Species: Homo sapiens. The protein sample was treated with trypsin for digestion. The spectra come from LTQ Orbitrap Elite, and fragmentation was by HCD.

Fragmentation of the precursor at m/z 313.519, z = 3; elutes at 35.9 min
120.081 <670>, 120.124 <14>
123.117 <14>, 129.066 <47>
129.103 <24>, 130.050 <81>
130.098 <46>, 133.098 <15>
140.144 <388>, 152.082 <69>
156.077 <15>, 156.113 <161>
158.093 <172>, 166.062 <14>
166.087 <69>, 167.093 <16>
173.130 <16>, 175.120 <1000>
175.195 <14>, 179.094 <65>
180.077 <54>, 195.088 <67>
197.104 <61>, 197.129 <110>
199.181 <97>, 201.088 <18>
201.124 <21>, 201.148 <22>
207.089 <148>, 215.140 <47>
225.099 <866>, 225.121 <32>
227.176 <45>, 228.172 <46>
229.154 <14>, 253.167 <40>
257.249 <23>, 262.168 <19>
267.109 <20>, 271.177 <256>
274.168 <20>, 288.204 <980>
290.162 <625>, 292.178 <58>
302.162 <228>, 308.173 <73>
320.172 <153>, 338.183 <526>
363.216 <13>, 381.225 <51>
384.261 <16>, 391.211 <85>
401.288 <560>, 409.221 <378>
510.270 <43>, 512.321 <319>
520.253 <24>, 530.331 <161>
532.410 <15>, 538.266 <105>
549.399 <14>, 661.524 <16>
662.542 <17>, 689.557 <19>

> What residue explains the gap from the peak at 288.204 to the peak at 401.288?
The distance between the peaks is 113.084, which fits the residue mass of leucine or isoleucine (L/I), 113.084.

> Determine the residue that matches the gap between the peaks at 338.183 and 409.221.
Here the gap is 71.038, a match for alanine (A) with its residue mass of 71.037.

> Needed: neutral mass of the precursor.
M = (m/z − 1.00728) × 3 = 937.535 Da.

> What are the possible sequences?
* HSLAEILR [confident, 99%]

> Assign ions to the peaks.
| m/z | ion |
|---|---|
| 175.120 | y1 |
| 288.204 | y2 |
| 225.099 | b2 |
| 401.288 | y3 |
| 338.183 | b3 |
| 409.221 | b4 |
| 512.321 | y4-H2O |
| 271.177 | y2-NH3 |
| 158.093 | y1-NH3 |
| 530.331 | y4 |
| 320.172 | b3-H2O |
| 207.089 | b2-H2O |
| 538.266 | b5 |
| 199.181 | internal-IL-CO |
| 391.211 | b4-H2O |
| 197.104 | a2 |
| 381.225 | a4 |
| 227.176 | internal-IL |
| 510.270 | a5 |
| 520.253 | b5-H2O |
| 201.148 | y3^2 |
| 201.124 | internal-SL |
| 201.088 | internal-AE |
| 384.261 | y3-NH3 |
| 173.130 | internal-SL-CO |

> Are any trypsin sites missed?
No missed sites.

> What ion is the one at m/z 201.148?
What appears at m/z 201.148 is y3^2, namely the last 3 residues (ILR), charge 2+.

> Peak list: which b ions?
b2, b3, b4 and b5.

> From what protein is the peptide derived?
ATP-dependent DNA helicase DDX31 (DDX31, Q9H8H2), residues 781 to 788.